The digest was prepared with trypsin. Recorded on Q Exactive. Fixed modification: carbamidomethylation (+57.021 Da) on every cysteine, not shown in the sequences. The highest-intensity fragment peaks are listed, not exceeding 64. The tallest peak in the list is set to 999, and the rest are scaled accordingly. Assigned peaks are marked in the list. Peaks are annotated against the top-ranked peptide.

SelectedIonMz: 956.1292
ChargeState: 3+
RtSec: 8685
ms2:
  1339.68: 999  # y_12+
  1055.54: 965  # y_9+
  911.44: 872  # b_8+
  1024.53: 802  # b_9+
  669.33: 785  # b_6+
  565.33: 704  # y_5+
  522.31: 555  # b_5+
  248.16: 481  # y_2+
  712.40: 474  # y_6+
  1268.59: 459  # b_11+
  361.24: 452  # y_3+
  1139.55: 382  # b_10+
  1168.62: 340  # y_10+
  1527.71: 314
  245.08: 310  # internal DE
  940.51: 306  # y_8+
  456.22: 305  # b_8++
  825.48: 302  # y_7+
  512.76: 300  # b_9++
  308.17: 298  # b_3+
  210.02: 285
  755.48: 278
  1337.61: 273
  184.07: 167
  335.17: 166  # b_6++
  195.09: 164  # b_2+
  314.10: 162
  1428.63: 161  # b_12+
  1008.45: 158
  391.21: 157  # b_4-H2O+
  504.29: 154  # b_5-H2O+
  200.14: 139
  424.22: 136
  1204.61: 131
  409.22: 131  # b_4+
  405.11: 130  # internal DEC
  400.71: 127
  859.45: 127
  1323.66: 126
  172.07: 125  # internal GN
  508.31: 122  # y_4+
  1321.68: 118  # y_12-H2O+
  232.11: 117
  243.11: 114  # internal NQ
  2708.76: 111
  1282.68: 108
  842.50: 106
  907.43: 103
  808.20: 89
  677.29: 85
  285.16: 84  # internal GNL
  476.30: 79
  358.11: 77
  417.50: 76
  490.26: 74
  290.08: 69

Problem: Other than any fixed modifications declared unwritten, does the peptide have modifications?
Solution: Yep: oxidation on M6.

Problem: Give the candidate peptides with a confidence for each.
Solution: HGITIM(+15.99)NQIDECVGNLDDLFGFLTK (near certain)

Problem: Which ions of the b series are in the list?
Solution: b2, b3, b4, b5, b6, b8, b9, b10, b11 and b12.